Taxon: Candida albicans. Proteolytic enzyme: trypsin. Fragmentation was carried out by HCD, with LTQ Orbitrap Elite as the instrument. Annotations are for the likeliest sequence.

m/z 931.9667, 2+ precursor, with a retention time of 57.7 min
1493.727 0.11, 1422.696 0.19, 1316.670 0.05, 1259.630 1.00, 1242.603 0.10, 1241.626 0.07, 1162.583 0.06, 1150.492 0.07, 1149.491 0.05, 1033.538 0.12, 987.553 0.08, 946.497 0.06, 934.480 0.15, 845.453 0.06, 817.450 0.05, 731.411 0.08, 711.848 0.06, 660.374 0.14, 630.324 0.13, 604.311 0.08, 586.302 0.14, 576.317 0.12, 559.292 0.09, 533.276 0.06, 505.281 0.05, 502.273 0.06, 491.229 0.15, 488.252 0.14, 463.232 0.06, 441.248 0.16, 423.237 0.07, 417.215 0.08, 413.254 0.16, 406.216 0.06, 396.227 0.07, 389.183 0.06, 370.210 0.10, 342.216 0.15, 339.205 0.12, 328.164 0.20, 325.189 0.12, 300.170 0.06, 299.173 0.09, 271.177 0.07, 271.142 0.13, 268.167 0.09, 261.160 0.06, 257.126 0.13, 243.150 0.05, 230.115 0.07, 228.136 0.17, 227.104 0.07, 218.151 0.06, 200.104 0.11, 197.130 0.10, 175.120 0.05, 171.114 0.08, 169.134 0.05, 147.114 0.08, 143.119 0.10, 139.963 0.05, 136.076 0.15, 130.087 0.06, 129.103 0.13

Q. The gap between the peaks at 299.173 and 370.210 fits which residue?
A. A gap of 71.037 fits alanine (A), residue mass 71.037.

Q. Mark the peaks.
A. y(1) +K = 147.114; y(2) +A = 218.151; y(7) = 660.374; y(8) +A = 731.411; y(9) +N = 845.453; y(10) +T = 946.497; y(11) +S = 1033.538; y(12) +E = 1162.583; y(13) +P = 1259.630; y(13)++ = 630.324; y(14) +Y = 1422.696; y(14)++ = 711.848; y(15) +A = 1493.727; b(2) +GI = 171.114; b(3) +G = 228.136; b(4) +A = 299.173; b(5) +A = 370.210; b(6) +A = 441.248; b(7) +Y = 604.311; y(1)-H2O = 129.103; y(1)-NH3 = 130.087; y(13)-H2O = 1241.626; y(13)-NH3 = 1242.603; b(6)-H2O = 423.237; b(7)-H2O = 586.302; a(2) = 143.119; a(4) = 271.177; a(5) = 342.216; a(6) = 413.254; a(7) = 576.317; int(GAA) = 200.104; int(PE) = 227.104; int(GAAA) = 271.142; imm Y = 136.076

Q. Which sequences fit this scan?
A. GIGAAAYPESTNAGNTGLAK
Reliability: 99%

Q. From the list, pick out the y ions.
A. y1, y2, y7, y8, y9, y10, y11, y12, y13, y14 and y15.

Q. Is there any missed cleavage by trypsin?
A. No missed cleavages.

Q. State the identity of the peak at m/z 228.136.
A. Ion: b(3). m/z: 228.136. Corresponds to the first 3 residues (GIG), charge 1+.